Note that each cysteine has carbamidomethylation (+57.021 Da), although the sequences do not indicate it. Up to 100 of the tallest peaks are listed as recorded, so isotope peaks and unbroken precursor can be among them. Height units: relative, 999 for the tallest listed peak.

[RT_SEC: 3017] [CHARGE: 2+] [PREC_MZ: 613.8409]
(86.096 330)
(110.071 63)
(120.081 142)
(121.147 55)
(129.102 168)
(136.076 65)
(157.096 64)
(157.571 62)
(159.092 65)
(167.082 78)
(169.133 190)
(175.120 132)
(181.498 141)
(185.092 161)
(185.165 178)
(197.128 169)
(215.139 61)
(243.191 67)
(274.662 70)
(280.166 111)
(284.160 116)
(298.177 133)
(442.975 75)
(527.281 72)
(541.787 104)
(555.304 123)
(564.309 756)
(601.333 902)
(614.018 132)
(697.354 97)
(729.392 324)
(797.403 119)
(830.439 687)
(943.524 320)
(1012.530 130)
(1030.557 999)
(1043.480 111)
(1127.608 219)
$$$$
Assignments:
- y1 +R, 175.120
- y5, 601.333
- y6 +Q, 729.392
- y7 +T, 830.439
- y8 +L, 943.524
- y9 +S, 1030.557
- y10 +P, 1127.608
- y10++, 564.309
- b2 +VP, 197.128
- b3 +S, 284.160
- y10-H2O++, 555.304
- a2, 169.133
- int(PS-CO), 157.096
- int(PS-H2O), 167.082
- int(PS), 185.092
- int(LT), 215.139
- int(PSL-H2O), 280.166
- int(PSL), 298.177
- int(PSLTQ), 527.281
- imm(L/I), 86.096
Sequence: VPSLTQPSLER, probability 99%
Modifications: none | Molecular formula: C53H91N15O18 | Mass error: +0.5 ppm | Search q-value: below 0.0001 | Source protein: Uncharacterized protein (TGME49_245640, A0A125YPZ5) | Position in protein: 54-64 | Precursor neutral mass: 1225.667 Da

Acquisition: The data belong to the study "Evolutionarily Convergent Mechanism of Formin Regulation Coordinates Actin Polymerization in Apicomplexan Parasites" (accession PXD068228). The biological material was derived from Toxoplasma gondii ME49. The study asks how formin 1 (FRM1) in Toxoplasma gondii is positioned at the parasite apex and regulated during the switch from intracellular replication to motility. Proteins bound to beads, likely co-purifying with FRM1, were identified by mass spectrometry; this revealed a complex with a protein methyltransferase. Recorded for this sample: strain: ME49; extract: in-gel tryptic digest. Peptides were produced with trypsin as the protease. Data were collected on Orbitrap Eclipse.